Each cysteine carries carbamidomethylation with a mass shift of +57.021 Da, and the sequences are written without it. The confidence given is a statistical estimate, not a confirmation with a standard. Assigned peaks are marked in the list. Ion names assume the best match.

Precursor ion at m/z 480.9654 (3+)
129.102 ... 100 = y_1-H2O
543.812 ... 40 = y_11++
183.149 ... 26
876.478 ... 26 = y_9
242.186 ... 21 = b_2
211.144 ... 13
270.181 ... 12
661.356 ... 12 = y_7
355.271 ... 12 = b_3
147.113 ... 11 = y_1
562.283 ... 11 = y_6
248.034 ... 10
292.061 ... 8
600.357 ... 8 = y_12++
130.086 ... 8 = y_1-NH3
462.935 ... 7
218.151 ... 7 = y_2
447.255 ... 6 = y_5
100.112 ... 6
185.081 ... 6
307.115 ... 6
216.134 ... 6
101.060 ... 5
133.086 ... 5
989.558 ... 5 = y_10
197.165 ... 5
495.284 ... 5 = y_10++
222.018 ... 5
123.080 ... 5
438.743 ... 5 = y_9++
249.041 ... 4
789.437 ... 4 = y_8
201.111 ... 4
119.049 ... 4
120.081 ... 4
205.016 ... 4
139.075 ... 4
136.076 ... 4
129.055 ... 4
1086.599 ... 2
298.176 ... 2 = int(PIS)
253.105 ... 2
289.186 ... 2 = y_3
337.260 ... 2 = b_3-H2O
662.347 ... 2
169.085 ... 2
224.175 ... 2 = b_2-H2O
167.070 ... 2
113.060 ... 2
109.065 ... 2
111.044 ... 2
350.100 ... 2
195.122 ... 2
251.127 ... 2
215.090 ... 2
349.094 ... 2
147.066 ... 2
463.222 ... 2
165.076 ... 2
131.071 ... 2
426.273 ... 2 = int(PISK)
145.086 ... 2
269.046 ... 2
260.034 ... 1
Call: LKIPISKVDASAAK (99%)
PTMs: none
Molecular formula: C65H117N17O19
Calculated monoisotopic mass: 1439.8712 Da
Backbone bonds with an ion: 11 of 13
Source protein: Sodium/potassium-transporting ATPase subunit alpha-4 (ATP1A4, Q13733)
Neutral mass: 1439.874 Da
Residues the ladder does not order: L1-K2, A10-S11

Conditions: Sample organism: Homo sapiens. Conditions of this sample: material: ejaculated spermatozoa. Proteolysis: trypsin. How were the ions fragmented? By HCD.